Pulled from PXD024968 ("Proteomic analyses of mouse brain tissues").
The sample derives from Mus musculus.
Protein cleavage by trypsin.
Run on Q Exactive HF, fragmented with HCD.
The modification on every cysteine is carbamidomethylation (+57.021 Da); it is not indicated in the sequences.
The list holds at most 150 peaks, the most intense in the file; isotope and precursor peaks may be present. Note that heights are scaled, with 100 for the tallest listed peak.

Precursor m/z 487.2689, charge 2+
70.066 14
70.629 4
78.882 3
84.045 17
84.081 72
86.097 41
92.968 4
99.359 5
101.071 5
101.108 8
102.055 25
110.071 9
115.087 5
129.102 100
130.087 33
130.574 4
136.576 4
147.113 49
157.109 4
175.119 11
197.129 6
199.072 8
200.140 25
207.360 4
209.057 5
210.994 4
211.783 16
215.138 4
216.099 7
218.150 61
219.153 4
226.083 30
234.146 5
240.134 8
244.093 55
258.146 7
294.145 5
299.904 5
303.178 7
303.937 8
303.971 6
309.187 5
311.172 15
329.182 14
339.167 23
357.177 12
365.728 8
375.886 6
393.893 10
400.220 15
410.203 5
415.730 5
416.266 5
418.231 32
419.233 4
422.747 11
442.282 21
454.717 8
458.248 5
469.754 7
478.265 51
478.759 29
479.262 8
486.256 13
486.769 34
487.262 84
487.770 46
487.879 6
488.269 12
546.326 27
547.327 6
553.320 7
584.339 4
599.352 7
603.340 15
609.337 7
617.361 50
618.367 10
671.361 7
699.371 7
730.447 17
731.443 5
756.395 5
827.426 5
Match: ENLAKAEAK
Chance of being right: 99%
Other candidates: none found
Calculated mass: 972.5240 Da
Error: -0.8 ppm
Matched intensity: 64%
Species: Mus musculus
Precursor neutral mass: 972.523 Da
Stretches of unproven order: A6-E7
Interpreted peaks: 147.113 (y1) | 218.150 (y2) | 418.231 (y4) | 546.326 (y5) | 617.361 (y6) | 309.187 (y6^2) | 730.447 (y7) | 365.728 (y7^2) | 422.747 (y8^2) | 244.093 (b2) | 357.177 (b3) | 756.395 (b7) | 827.426 (b8) | 129.102 (y1-H2O) | 130.087 (y1-NH3) | 200.140 (y2-H2O) | 400.220 (y4-H2O) | 599.352 (y6-H2O) | 226.083 (b2-H2O) | 339.167 (b3-H2O) | 410.203 (b4-H2O) | 609.337 (b6-H2O) | 102.055 (a1) | 216.099 (a2) | 329.182 (a3) | 478.265 (precursor-H2O^2) | 478.759 (precursor-NH3^2) | 84.045 (imm(E-H2O)) | 84.081 (imm(K-NH3)) | 86.097 (imm(L/I)) | 101.108 (imm(K)) | 219.153 (y2+i) | 419.233 (y4+i) | 479.262 (precursor-NH3^2+i) | 547.327 (y5+i) | 618.367 (y6+i) | 731.443 (y7+i)